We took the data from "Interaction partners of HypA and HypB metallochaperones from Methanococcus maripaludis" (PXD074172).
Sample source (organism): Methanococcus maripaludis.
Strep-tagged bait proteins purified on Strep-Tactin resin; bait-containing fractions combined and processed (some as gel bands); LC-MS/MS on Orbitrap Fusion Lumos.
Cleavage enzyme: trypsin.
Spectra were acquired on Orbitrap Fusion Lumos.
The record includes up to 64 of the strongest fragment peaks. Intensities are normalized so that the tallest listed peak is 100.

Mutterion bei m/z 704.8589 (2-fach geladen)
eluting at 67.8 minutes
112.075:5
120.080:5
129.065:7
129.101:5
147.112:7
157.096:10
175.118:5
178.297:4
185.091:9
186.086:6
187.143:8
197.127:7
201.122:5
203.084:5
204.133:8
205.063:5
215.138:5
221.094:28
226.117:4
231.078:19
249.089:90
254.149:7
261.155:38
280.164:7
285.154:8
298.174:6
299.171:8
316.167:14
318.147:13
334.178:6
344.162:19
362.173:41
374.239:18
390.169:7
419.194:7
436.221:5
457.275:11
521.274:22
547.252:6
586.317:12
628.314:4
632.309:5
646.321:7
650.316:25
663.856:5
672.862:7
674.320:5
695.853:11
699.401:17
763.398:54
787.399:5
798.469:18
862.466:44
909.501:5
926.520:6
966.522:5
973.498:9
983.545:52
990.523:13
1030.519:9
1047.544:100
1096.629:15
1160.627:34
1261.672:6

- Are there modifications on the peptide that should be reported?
  Yes, this peptide carries oxidation on M1 and oxidation on M9.

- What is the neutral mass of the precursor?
  The calculation (m/z − 1.00728) × 2 returns 1407.703 Da.

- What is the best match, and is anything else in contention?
  M[+15.9949]TIGQVLEM[+15.9949]IGGK - firm

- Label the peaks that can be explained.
  129.101 -> y1-18, 147.112 -> y1, 185.091 -> b2-64, 186.086 -> internal-GQ, 187.143 -> internal-TI-28, 197.127 -> internal-TI-18, 204.133 -> y2, 215.138 -> internal-TI, 221.094 -> a2, 231.078 -> b2-18, 249.089 -> b2, 261.155 -> y3, 285.154 -> internal-GQV, 298.174 -> b3-64, 299.171 -> internal-IGQ, 318.147 -> internal-M[+15.9949]IG, 334.178 -> a3, 344.162 -> b3-18, 362.173 -> b3, 374.239 -> y4, 390.169 -> internal-LEM[+15.9949], 419.194 -> b4, 457.275 -> y5-64, 521.274 -> y5, 547.252 -> b5, 586.317 -> y6-64, 628.314 -> b6-18, 632.309 -> y6-18, 646.321 -> b6, 650.316 -> y6, 672.862 -> p-64(2+), 695.853 -> p-18(2+), 699.401 -> y7-64, 763.398 -> y7, 798.469 -> y8-64, 862.466 -> y8, 926.520 -> y9-64, 973.498 -> y9-17, 983.545 -> y10-64, 990.523 -> y9, 1030.519 -> y10-17, 1047.544 -> y10, 1096.629 -> y11-64, 1160.627 -> y11, 1261.672 -> y12

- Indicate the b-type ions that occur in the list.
  b2, b3, b4, b5 and b6.

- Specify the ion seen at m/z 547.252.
  The peak at m/z 547.252 is b5: the first 5 residues (MTIGQ), charge 1+.